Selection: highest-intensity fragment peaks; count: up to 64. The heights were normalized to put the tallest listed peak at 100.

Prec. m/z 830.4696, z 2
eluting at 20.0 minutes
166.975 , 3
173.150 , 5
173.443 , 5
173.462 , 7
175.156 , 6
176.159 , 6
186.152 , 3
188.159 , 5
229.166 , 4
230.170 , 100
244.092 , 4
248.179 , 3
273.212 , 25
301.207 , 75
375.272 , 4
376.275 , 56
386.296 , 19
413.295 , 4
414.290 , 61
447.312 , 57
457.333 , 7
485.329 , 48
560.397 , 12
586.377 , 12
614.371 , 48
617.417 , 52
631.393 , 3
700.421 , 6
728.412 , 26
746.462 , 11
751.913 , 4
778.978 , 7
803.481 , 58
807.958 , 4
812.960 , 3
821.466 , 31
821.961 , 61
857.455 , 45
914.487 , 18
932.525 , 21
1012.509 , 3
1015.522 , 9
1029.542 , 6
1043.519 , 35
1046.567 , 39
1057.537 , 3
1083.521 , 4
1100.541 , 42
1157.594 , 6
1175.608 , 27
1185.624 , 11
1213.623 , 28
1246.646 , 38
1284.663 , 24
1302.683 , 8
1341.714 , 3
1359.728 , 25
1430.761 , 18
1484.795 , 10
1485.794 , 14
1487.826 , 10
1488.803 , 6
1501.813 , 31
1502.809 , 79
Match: [TMT6plex]-ALAENEGEGIAK[TMT6plex] (fair, 65%); alternatively [TMT6plex]-ALAENEGEGLAK[TMT6plex] (speculative, 35%)
Ion assignments for the leading candidate:
230.17	intact tag
244.09	int(EN)
273.21	a1
301.21	b1
376.28	y1
386.30	a2
414.29	b2
447.31	y2
457.33	a3
485.33	b3
560.40	y3
586.38	a4
614.37	b4
617.42	y4
700.42	a5
728.41	b5
746.46	y5
803.48	y6
821.47	prec-H2O^2+
821.96	prec-NH3^2+
857.46	b6
932.53	y7
1015.52	a8
1029.54	y8-NH3
1043.52	b8
1046.57	y8
1083.52	b9-NH3
1100.54	b9
1157.59	y9-H2O
1175.61	y9
1185.62	a10
1213.62	b10
1246.65	y10
1284.66	b11
1341.71	y11-H2O
1359.73	y11

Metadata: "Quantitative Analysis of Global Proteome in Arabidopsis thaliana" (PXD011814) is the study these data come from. The sample analysed here came from Arabidopsis thaliana. Quantitative proteomics of Arabidopsis thaliana seedlings comparing the gr1 mutant with wild type. Samples were TMT 6-plex labelled, pooled and fractionated by high pH reverse-phase HPLC, so each run is one fraction of the mixed sample. Conditions of this sample: material: seedling. Proteins were digested with trypsin. Mass spectrometer: Q Exactive. Fragmentation method: HCD.